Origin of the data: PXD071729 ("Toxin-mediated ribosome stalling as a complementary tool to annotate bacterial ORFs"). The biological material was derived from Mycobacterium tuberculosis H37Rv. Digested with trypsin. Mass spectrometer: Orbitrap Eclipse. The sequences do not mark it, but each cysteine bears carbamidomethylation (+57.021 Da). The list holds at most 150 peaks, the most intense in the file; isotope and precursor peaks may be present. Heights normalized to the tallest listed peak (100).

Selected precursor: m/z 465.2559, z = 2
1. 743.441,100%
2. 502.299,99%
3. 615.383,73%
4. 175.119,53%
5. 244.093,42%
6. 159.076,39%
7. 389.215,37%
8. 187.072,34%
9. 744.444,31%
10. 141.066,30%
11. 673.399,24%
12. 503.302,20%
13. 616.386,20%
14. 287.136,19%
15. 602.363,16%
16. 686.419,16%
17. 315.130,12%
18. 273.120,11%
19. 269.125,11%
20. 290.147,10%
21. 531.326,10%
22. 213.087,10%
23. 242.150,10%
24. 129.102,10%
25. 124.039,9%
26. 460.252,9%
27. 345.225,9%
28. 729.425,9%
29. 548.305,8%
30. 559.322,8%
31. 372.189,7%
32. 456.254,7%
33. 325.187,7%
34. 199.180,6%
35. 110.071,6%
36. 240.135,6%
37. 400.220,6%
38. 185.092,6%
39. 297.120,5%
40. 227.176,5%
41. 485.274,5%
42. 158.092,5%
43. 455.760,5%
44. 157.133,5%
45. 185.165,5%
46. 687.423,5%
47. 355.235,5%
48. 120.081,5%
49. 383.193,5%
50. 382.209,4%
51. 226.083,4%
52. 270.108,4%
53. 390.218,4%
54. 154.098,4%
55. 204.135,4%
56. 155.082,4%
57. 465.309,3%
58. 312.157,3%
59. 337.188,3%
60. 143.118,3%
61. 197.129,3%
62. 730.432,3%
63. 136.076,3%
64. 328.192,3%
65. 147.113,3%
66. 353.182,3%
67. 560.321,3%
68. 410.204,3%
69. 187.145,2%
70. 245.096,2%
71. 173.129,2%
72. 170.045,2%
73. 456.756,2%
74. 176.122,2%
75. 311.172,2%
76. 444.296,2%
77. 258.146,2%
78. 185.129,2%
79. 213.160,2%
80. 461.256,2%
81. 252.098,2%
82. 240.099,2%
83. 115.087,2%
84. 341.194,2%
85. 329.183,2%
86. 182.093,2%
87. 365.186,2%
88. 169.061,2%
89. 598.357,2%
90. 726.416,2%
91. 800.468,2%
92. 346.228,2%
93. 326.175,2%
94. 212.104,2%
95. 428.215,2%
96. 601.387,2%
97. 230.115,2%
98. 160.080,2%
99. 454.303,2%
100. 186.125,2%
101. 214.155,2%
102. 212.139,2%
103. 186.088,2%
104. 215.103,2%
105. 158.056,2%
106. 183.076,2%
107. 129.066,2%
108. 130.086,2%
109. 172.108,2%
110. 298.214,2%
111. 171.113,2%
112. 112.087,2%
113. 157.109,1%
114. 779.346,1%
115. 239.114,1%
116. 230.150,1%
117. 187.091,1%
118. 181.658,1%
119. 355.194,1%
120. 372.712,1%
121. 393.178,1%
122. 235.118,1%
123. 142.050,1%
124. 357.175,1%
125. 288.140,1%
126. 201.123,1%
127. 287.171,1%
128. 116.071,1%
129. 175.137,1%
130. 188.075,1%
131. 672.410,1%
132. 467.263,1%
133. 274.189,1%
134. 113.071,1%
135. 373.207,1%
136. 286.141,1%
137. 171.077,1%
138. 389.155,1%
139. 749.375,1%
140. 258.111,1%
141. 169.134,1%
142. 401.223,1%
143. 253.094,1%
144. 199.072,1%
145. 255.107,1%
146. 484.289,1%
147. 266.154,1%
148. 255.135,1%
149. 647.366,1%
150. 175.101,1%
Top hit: GEGAILVDR
Confidence: near certain, 99%
Calculated mass: 928.4978 Da
Precursor error: -0.6 ppm
Share of listed intensity explained: 67%
Bonds covered: 7 of 8
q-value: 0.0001
Precursor neutral mass: 928.497 Da
Residues whose order the peaks leave open: G1-E2
Assigned peaks: 743.44 y7, 502.30 y4, 615.38 y5, 175.12 y1, 244.09 b3, 159.08 a2, 389.22 y3, 187.07 b2, 744.44 y7 iso1, 503.30 y4 iso1, 616.39 y5 iso1, 287.14 a4, 686.42 y6, 315.13 b4, 273.12 y2-NH3, 290.15 y2, 242.15 int GAI, 372.19 y3-NH3, 456.25 p-H2O^2, 199.18 int IL-CO, 297.12 b4-H2O, 227.18 int IL, 485.27 y4-NH3, 158.09 y1-NH3, 157.13 int AI-CO, 185.17 int LV-CO, 687.42 y6 iso1, 355.24 int GAIL, 226.08 b3-H2O, 390.22 y3 iso1, 410.20 b5-H2O, 245.10 b3 iso1, 456.76 p-H2O^2 iso1, 176.12 y1 iso1, 185.13 int AI, 213.16 int LV, 240.10 int EGA-H2O, 169.06 b2-H2O, 598.36 y5-NH3, 726.42 y7-NH3, 428.22 b5, 160.08 a2 iso1, 215.10 int VD, 129.07 int GA, 298.21 int AIL, 112.09 imm R-NH3, 157.11 y1-H2O, 288.14 a4 iso1, 188.08 b2 iso1, 258.11 int EGA, 484.29 y4-H2O
Likely also present: GSIAASVVAR (2+), giving 258.15 b3, 329.18 b4, 345.23 y3, 400.22 b5, 444.30 y4, 531.33 y5, 602.36 y6, 673.40 y7